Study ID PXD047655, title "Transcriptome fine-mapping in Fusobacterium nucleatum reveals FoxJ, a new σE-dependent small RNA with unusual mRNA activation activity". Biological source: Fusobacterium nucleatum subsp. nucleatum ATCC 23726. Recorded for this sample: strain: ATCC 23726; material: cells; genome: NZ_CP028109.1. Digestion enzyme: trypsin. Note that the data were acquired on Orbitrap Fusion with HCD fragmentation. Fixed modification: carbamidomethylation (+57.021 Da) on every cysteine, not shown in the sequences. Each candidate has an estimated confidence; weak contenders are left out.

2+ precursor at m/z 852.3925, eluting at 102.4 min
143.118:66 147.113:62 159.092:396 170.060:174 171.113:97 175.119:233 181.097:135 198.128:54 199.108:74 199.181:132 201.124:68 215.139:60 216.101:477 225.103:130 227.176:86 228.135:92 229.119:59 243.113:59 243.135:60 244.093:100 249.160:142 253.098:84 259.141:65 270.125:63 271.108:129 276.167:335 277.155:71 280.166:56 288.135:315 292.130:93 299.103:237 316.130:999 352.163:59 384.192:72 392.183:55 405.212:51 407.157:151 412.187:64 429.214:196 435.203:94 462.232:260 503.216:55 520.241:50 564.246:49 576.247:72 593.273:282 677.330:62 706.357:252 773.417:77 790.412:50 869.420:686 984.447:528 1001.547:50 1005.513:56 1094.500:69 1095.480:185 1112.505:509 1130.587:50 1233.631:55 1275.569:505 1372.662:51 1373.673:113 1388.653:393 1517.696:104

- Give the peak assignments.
  y1 at 175.119, y2 at 276.167, y3 at 405.212, y4 at 462.232, y5 at 593.273, y6 at 706.357, y7 at 869.420, y8 at 984.447, y9 at 1112.505, y10 at 1275.569, y11 at 1388.653, y12 at 1517.696, b2 at 316.130, b3 at 429.214, y2-NH3 at 259.141, y5-NH3 at 576.247, y9-NH3 at 1095.480, a2 at 288.135, internal EL-CO at 215.139, internal EL at 243.135, internal QD at 244.093, internal LY-CO at 249.160, internal LY at 277.155, internal YQ at 292.130, internal DYL at 392.183, internal YQD at 407.157, internal LYQD at 520.241, Imm-W at 159.092

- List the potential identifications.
  WELYQDYLMGETR
ID confidence: very high

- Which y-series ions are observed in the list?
  y1, y2, y3, y4, y5, y6, y7, y8, y9, y10, y11 and y12.